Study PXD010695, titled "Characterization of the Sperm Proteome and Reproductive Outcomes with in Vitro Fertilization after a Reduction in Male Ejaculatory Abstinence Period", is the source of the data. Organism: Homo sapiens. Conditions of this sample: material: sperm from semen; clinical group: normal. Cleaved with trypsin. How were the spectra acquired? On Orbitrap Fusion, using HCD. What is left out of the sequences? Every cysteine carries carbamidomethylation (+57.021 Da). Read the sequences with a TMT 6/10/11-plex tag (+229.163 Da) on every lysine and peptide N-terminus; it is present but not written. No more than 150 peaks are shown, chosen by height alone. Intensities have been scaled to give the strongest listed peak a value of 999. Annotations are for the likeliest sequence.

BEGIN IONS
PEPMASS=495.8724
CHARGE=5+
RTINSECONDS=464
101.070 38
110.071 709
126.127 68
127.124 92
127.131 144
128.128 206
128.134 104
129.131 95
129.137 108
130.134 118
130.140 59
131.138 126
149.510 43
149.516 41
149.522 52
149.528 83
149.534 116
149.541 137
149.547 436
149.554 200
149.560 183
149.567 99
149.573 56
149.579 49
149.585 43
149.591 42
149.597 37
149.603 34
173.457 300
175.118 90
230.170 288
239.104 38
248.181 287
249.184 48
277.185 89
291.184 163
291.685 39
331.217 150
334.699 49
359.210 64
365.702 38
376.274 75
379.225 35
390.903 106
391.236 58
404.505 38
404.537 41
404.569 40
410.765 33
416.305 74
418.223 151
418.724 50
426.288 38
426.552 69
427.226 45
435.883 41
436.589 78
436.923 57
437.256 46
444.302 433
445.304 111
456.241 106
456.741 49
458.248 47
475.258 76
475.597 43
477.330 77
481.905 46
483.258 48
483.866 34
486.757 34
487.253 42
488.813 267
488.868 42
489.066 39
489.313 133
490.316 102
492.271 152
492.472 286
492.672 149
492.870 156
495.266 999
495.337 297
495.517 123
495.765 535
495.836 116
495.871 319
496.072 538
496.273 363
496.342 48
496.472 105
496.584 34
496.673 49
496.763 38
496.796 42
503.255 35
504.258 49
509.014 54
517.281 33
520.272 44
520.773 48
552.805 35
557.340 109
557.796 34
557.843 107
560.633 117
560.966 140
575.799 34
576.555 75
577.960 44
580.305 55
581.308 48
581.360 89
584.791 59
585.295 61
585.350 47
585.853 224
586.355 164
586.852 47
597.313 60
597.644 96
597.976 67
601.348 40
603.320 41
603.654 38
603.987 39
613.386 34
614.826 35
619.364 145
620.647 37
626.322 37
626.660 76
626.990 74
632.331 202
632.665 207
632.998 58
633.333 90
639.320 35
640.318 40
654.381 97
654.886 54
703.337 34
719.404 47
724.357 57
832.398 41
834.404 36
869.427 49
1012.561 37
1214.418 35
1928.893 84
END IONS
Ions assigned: y(1) (376.274), y(3) (619.364), y(4)(2+) (488.813), y(5)(2+) (557.340), y(6)(2+) (585.853), y(6)(3+) (390.903), y(7)(2+) (654.381), y(7)(3+) (436.589), y(10)(3+) (560.633), y(11)(3+) (603.320), y(12)(3+) (632.331), b(1) (331.217), b(2) (444.302), b(3) (581.360), b(3)(2+) (291.184), b(4)(2+) (334.699), b(6)(2+) (456.241), b(7)(2+) (520.272), b(8)(2+) (584.791), b(9)(3+) (435.883), y(3)-18 (601.348), b(2)-18 (426.288), a(2) (416.305), precursor-18(5+) (492.271), precursor(5+) (495.871), Q immonium (101.070), H immonium (110.071), cleaved tag (230.170), reporter ion (126.127), reporter ion (127.124), reporter ion (127.131), reporter ion (128.128), reporter ion (128.134), reporter ion (129.131), reporter ion (129.137), reporter ion (130.134), reporter ion (130.140), reporter ion (131.138), b(3)(2+) iso1 (291.685), y(6)(3+) iso1 (391.236), y(7)(3+) iso1 (436.923), y(7)(3+) iso2 (437.256), b(2) iso1 (445.304), b(6)(2+) iso1 (456.741), y(4)(2+) iso1 (489.313), precursor-18(5+) iso1 (492.472), precursor-18(5+) iso2 (492.672), precursor-18(5+) iso3 (492.870), precursor(5+) iso1 (496.072), precursor(5+) iso2 (496.273), precursor(5+) iso3 (496.472), b(7)(2+) iso1 (520.773), y(5)(2+) iso1 (557.843), y(10)(3+) iso1 (560.966), b(8)(2+) iso1 (585.295), y(6)(2+) iso1 (586.355), y(6)(2+) iso2 (586.852), y(11)(3+) iso1 (603.654), y(11)(3+) iso2 (603.987), y(12)(3+) iso1 (632.665), y(12)(3+) iso2 (632.998), y(12)(3+) iso3 (633.333), y(7)(2+) iso1 (654.886)
Best match: TIHSQDQEHGHKENK
Est. probability: 99%
Calculated monoisotopic mass: 2474.3235 Da
Mass error: +0.9 ppm
Intensity explained: 53%
Bond coverage: 13 of 14
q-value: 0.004
Protein match: Semenogelin-2 (SEMG2, Q02383)
Precursor neutral mass: 2474.326 Da